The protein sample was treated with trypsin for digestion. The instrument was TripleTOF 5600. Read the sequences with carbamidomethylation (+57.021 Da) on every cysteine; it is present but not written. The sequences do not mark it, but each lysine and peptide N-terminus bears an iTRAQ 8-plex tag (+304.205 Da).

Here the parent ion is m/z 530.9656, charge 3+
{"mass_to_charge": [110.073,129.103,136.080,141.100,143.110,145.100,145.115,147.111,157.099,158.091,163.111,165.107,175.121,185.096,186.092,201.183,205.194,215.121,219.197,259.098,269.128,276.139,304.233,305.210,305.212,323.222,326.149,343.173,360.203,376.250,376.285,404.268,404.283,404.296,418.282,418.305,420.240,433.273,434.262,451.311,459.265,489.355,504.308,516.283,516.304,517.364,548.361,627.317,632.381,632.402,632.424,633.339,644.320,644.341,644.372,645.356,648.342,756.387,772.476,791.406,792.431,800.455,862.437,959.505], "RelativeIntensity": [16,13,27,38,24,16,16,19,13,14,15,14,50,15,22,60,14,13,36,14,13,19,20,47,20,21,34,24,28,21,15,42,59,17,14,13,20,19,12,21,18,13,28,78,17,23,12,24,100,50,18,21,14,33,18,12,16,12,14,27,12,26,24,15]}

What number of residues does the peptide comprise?
12 amino acid residues.

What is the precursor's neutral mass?
It comes to 1589.875 Da, via (m/z − 1.00728) × 3.

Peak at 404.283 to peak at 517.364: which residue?
The match is leucine or isoleucine (L/I): gap 113.081, residue mass 113.084.

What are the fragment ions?
m/z 175.121: y1
m/z 360.203: y3
m/z 459.265: y4
m/z 516.283: y5
m/z 644.341: y6
m/z 791.406: y7
m/z 862.437: y8
m/z 959.505: y9
m/z 404.283: b1
m/z 517.364: b2
m/z 632.402: b3
m/z 158.091: y1-NH3
m/z 343.173: y3-NH3
m/z 627.317: y6-NH3
m/z 376.285: a1
m/z 305.212: tag ion

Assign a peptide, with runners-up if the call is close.
VLDPAFQGVGQR (very high, 99%)

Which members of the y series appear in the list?
y1, y3, y4, y5, y6, y7, y8 and y9.